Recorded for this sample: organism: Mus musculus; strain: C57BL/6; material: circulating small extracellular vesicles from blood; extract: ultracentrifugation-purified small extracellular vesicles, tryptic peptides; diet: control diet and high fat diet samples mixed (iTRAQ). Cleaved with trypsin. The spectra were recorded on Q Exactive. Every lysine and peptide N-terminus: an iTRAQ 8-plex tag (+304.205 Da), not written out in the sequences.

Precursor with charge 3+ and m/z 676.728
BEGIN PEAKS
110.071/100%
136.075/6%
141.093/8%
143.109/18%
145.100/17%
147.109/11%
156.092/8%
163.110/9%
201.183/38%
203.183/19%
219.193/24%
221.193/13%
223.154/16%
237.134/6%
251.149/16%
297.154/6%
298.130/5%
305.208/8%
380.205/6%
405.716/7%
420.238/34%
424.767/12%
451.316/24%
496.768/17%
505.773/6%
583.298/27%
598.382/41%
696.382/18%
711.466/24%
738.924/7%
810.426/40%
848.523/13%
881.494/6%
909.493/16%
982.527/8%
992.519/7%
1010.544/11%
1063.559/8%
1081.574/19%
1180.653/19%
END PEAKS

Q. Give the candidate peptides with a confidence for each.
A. DYLNVTAVHLFK
ID confidence: 0.99

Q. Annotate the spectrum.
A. 110.071 -> Imm-H, 598.382 -> y2, 810.426 -> b4, 420.238 -> b1, 583.298 -> b2, 711.466 -> y3, 451.316 -> y1, 1180.653 -> b8, 1081.574 -> b7, 696.382 -> b3, 909.493 -> b5, 251.149 -> internal HL, 223.154 -> internal HL-CO, 848.523 -> y4, 424.767 -> y4^2, 1010.544 -> b6, 1063.559 -> b7-H2O, 305.208 -> intact tag, 992.519 -> b6-H2O, 136.075 -> Imm-Y, 881.494 -> a5, 237.134 -> internal VH

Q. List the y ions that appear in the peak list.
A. y1, y2, y3 and y4.

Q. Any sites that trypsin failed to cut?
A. It has none.

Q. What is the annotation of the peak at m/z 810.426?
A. m/z 810.426 corresponds to b4, i.e. the first 4 residues (DYLN), charge 1+.

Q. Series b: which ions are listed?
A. b1, b2, b3, b4, b5, b6, b7 and b8.